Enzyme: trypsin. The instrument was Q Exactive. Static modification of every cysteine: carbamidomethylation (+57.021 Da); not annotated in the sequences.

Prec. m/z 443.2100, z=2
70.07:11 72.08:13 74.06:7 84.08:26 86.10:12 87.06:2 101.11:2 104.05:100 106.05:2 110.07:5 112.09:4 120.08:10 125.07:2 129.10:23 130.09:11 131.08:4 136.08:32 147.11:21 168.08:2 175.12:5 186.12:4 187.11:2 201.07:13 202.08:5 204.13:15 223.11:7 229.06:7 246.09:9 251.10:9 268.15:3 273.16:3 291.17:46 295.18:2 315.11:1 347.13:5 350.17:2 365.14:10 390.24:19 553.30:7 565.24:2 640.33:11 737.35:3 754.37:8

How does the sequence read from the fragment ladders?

Precursor m/z 443.2100, charge 2+, neutral mass 884.405 Da.

y series from the C-terminal end, starting value H2O + H+ (19.018):
y1 147.11: +128.09 = K
y2 204.13: +57.02 = G
y3 291.17: +87.04 = S
y4 390.24: +99.07 = V
y5 553.30: +163.06 = Y
y6 640.33: +87.03 = S
y7 754.37: +114.04 = N
Difference between MH+ and the last y ion: 131.04 = M

Assigned peptide MNSYVSGK, theoretical mass 884.406 Da.

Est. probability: 99%
Assignments: 72.08 [immonium V]; 84.08 [immonium K-17]; 87.06 [immonium N]; 101.11 [immonium K]; 104.05 [immonium M]; 129.10 [y1-18]; 130.09 [y1-17]; 136.08 [immonium Y]; 147.11 [y1]; 186.12 [y2-18]; 187.11 [y2-17]; 202.08 [internal NS]; 204.13 [y2]; 223.11 [internal SY-28]; 229.06 [b2-17]; 246.09 [b2]; 251.10 [internal SY]; 273.16 [y3-18]; 291.17 [y3]; 315.11 [b3-18]; 347.13 [internal NSY-18]; 350.17 [internal SYV]; 365.14 [internal NSY]; 390.24 [y4]; 553.30 [y5]; 640.33 [y6]; 737.35 [y7-17]; 754.37 [y7]